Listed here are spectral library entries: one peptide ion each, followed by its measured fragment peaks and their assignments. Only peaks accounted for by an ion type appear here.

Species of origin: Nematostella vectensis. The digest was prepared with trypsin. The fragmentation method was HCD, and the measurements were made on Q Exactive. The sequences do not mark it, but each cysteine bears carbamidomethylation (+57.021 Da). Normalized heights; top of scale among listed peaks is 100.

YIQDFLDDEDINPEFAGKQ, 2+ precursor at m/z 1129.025
186.125 33 internal-GK
227.103 20 internal-PE
242.151 17 internal-IQ
244.094 43 internal-QD
249.161 57 a_2
257.161 13 y_2-H2O
275.173 17 y_2
277.156 35 b_2
332.194 44 y_3
341.146 24 internal-NPE
357.178 18 internal-IQD
391.162 22 internal-QDF
403.232 47 y_4
405.215 22 b_3
520.243 26 b_4
550.302 30 y_5
630.326 28 internal-PEFAGK
639.319 18 a_5
667.309 30 b_5
776.397 100 y_7
780.401 16 b_6
890.442 38 y_8
1118.559 18 y_10
1362.631 15 y_12
1477.652 35 y_13
1590.727 28 y_14
1737.805 13 y_15
Est. probability: 0.99

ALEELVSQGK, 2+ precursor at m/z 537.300
84.082 20 imm. K-NH3
86.097 100 imm. L/I
102.056 12 imm. E
129.103 28 y_1-H2O
157.134 60 a_2
185.129 30 b_2
204.135 11 y_2
419.227 30 y_4
436.226 14 y_8-H2O++
518.295 19 y_5
631.375 15 y_6
760.413 16 y_7
889.461 22 y_8
Est. probability: 0.99

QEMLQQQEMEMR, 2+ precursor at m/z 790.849
175.120 67 y_1
230.117 62 a_2
258.109 67 b_2
306.160 50 y_2
372.125 84 b_3-NH3
389.149 51 b_3
781.845 90 p-H2O++
823.345 52 y_6
951.404 100 y_7
1062.436 53 y_8-NH3
1079.468 70 y_8
1192.552 49 y_9
1323.596 85 y_10
Est. probability: 0.99